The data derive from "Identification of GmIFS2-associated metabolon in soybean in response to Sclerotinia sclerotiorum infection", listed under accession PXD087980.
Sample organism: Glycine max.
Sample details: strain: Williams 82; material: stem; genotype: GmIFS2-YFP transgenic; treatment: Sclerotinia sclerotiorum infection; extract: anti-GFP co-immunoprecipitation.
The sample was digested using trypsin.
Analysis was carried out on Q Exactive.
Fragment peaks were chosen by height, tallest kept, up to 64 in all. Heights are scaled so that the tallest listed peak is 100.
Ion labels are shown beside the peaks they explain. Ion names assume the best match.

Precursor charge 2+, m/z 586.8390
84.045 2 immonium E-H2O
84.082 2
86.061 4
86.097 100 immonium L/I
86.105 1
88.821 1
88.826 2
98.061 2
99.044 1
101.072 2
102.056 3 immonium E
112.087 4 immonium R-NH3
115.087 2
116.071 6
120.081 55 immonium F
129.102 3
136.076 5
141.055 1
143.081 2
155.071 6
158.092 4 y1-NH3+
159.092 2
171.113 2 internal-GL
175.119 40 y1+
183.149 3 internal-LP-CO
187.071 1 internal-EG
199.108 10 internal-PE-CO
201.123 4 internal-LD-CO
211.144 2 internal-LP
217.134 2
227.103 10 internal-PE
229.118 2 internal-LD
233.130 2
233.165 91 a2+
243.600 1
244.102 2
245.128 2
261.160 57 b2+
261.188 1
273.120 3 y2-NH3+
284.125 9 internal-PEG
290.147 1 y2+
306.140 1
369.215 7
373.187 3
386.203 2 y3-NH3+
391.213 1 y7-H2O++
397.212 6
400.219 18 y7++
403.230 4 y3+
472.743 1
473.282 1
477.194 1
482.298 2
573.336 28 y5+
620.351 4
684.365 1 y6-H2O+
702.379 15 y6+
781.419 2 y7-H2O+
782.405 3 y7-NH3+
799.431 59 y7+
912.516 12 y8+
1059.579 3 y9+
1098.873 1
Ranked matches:
* IFLPEGLLDR (confident)
Modified residues: none
Precursor mass error: +2.8 ppm
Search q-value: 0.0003
Precursor neutral mass: 1171.663 Da